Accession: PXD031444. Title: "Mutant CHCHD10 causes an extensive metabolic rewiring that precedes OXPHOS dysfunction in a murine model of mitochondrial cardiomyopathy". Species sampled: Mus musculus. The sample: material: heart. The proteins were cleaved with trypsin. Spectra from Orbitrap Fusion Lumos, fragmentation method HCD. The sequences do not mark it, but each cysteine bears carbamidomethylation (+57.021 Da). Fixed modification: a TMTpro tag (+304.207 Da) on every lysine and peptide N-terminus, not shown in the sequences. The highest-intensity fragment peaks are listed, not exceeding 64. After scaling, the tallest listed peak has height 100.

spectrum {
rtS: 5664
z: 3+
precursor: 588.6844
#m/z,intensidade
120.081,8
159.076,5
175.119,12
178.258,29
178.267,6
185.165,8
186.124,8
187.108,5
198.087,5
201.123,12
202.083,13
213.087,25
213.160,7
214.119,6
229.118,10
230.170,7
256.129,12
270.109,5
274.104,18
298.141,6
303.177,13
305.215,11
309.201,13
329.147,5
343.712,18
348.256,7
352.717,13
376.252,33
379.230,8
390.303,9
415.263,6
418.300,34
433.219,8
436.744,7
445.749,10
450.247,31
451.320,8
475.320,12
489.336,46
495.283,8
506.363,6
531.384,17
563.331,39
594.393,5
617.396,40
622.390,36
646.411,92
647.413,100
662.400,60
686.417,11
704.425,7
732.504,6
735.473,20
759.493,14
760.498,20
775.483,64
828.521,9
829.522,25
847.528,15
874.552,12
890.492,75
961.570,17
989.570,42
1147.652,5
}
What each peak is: 890.49 -> b6 | 775.48 -> y7 | 662.40 -> y6 | 489.34 -> b2 | 989.57 -> b7 | 617.40 -> b3 | 563.33 -> y5 | 376.25 -> b1 | 450.25 -> y4 | 274.10 -> int SAD | 961.57 -> a7 | 303.18 -> y3 | 175.12 -> y1 | 874.55 -> y8 | 686.42 -> b4-H2O | 305.22 -> intact tag | 185.17 -> int VI-CO | 120.08 -> F immonium | 433.22 -> y4-NH3 | 348.26 -> a1 | 213.16 -> int VI | 704.43 -> b4 | 159.08 -> int SA | 1147.65 -> y11
Hits:
1) ALQSADVIVLFGAR (very high, 99%)
Modifications: only the fixed ones
Formula: C74[13C]7H135N19[15N]2O22
Precursor error: +2.7 ppm
Bonds covered: 11 of 13
Source protein: 2-hydroxyacyl-CoA lyase 1 (Hacl1, Q9QXE0)
Protein positions: 272-285
Species: Mus musculus
Observed mass: 1763.031 Da
Residues whose order the peaks leave open: A5-D6, G12-A13